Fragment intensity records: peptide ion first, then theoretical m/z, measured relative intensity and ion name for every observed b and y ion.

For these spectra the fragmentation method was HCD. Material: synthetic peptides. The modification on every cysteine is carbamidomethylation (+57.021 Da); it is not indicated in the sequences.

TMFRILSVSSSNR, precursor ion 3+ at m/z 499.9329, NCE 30
175.12;11 "y1"
232.12;1 "y4^2"
233.10;8 "b2"
268.64;3 "b4^2"
275.63;2 "y5^2"
289.16;2 "y2"
325.18;3 "b5^2"
376.19;14 "y3"
381.72;2 "b6^2"
425.24;2 "b7^2"
463.23;29 "y4"
550.26;87 "y5"
559.82;4 "y10^2"
633.35;100 "y11^2"
649.33;24 "y6"
649.35;24 "b5"
698.87;15 "y12^2"
736.36;24 "y7"
762.43;9 "b6"
849.47;28 "b7"
948.53;6 "b8"
962.53;2 "y9"

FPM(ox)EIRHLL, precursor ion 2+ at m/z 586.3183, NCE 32
132.10;2 "y1"
245.13;7 "b2"
245.19;9 "y2"
464.23;9 "b7^2"
512.78;100 "y8^2"
520.77;7 "b8^2"
538.35;11 "y4"
651.43;16 "y5"
780.47;27 "y6"
790.39;3 "b6"
927.51;29 "y7"
1024.56;5 "y8"

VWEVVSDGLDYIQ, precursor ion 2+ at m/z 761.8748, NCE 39
147.08;100 "y1"
260.16;20 "y2"
286.15;48 "b2"
415.20;74 "b3"
514.27;32 "b4"
613.33;7 "b5"
700.37;2 "b6"
815.39;3 "b7"

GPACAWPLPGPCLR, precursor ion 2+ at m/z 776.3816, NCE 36
155.08;7 "b2"
175.12;6 "y1"
226.12;9 "b3"
288.20;2 "y2"
386.15;4 "b4"
457.19;5 "b5"
545.29;3 "y4"
548.29;1 "y9^2"
602.31;2 "y5"
643.27;6 "b6"
699.36;33 "y6"
740.32;1 "b7"
812.44;6 "y7"
909.50;100 "y8"
1095.58;20 "y9"
1166.61;11 "y10"
1326.64;3 "y11"
1397.68;2 "y12"

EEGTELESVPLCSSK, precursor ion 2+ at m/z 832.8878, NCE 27
147.11;1 "y1"
234.14;2 "y2"
259.09;6 "b2"
316.11;2 "b3"
321.18;7 "y3"
417.16;4 "b4"
481.21;10 "y4"
546.20;5 "b5"
594.29;3 "y5"
659.29;5 "b6"
691.34;100 "y6"
788.33;4 "b7"
790.41;14 "y7"
875.36;2 "b8"
877.44;38 "y8"
974.43;3 "b9"
1006.49;42 "y9"
1119.57;30 "y10"
1248.61;14 "y11"
1349.66;3 "y12"
1406.68;8 "y13"

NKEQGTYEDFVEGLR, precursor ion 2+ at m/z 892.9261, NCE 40
175.12;60 "y1"
243.15;33 "b2"
288.20;8 "y2"
345.22;66 "y3"
372.19;31 "b3"
474.27;16 "y4"
573.34;12 "y5"
720.40;100 "y6"
835.43;31 "y7"
964.47;20 "y8"
1127.54;25 "y9"
1228.58;15 "y10"
1285.61;42 "y11"
1413.66;18 "y12"
1542.71;20 "y13"

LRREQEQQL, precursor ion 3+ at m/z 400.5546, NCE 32
132.10;18 "y1"
213.65;2 "b3^2"
270.19;2 "b2"
278.17;14 "b4^2"
342.20;27 "b5^2"
406.72;100 "b6^2"
426.29;4 "b3"
470.75;96 "b7^2"
517.26;23 "y4"
534.78;27 "b8^2"
555.34;3 "b4"
812.44;3 "b6"
940.50;2 "b7"

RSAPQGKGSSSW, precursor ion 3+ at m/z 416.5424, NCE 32
205.10;77 "y1"
244.14;12 "b2"
270.65;7 "b5^2"
292.13;15 "y2"
299.16;6 "b6^2"
315.18;100 "b3"
391.72;12 "b8^2"
412.23;14 "b4"
435.23;11 "b9^2"
478.75;5 "b10^2"
522.27;5 "b11^2"
540.29;81 "b5"
597.31;96 "b6"
708.33;8 "y7"
725.41;15 "b7"
782.43;6 "b8"
869.46;7 "b9"

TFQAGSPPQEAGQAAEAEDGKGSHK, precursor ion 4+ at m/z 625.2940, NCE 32
147.11;31 "y1"
249.12;27 "b2"
377.18;21 "b3"
429.21;9 "y8^2"
448.22;10 "b4"
464.73;13 "y9^2"
529.25;13 "y10^2"
564.77;32 "y11^2"
592.27;41 "b6"
600.29;30 "y12^2"
603.95;18 "y18^3"
613.34;23 "y6"
636.30;100 "y19^3"
665.31;33 "y20^3"
684.32;14 "y21^3"
692.83;69 "y14^2"
728.34;75 "y15^2"
792.87;25 "y16^2"
856.90;20 "y17^2"
857.41;33 "y8"
905.42;37 "y18^2"
928.45;30 "y9"
953.95;21 "y19^2"
1057.49;23 "y10"
1128.53;21 "y11"

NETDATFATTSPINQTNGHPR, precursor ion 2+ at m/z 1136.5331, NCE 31
175.12;6 "y1"
244.09;22 "b2"
272.17;47 "y2"
345.14;8 "b3"
409.23;7 "y3"
460.17;14 "b4"
466.25;9 "y4"
531.20;12 "b5"
567.29;3 "y10^2"
580.30;11 "y5"
632.25;13 "b6"
681.34;14 "y6"
711.86;2 "y13^2"
747.38;5 "y14^2"
779.32;6 "b7"
809.40;11 "y7"
820.91;3 "y15^2"
850.36;7 "b8"
871.43;3 "y16^2"
906.95;4 "y17^2"
923.44;20 "y8"
951.41;2 "b9"
1014.99;2 "y19^2"
1036.53;4 "y9"
1133.58;100 "y10"
1139.49;1 "b11"
1220.61;52 "y11"
1321.66;45 "y12"
1422.71;60 "y13"
1493.75;47 "y14"
1640.81;29 "y15"
1741.86;14 "y16"
1812.90;3 "y17"
1927.93;3 "y18"

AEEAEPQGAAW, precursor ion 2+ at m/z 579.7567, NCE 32
201.09;44 "b2"
205.10;100 "y1"
276.13;31 "y2"
330.13;29 "b3"
401.17;9 "b4"
530.21;13 "b5"
629.30;49 "y6"
812.34;7 "b8"

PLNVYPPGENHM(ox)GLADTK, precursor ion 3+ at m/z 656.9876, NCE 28
147.11;4 "y1"
211.14;18 "b2"
248.16;25 "y2"
325.19;29 "b3"
363.19;2 "y3"
424.26;20 "b4"
434.22;2 "y4"
444.72;1 "y8^2"
501.74;1 "y9^2"
587.32;12 "b5"
594.77;1 "y11^2"
604.33;3 "y6"
643.30;9 "y12^2"
683.32;6 "b12^2"
684.37;1 "b6"
691.82;100 "y13^2"
751.37;3 "y7"
768.37;1 "b14^2"
773.35;29 "y14^2"
822.89;3 "y15^2"
861.40;3 "b16^2"
879.91;11 "y16^2"
888.42;1 "y8"
936.45;7 "y17^2"
1002.47;1 "y9"
1188.53;1 "y11"
1285.58;5 "y12"
1365.63;1 "b12"
1382.64;7 "y13"
1545.70;1 "y14"

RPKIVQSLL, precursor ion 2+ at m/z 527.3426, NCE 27
132.10;53 "y1"
245.19;48 "y2"
254.16;19 "b2"
332.22;12 "y3"
361.74;10 "b6^2"
382.26;10 "b3"
405.25;41 "b7^2"
460.28;6 "y4"
461.80;100 "b8^2"
495.34;19 "b4"
594.41;30 "b5"
722.47;61 "b6"
809.50;63 "b7"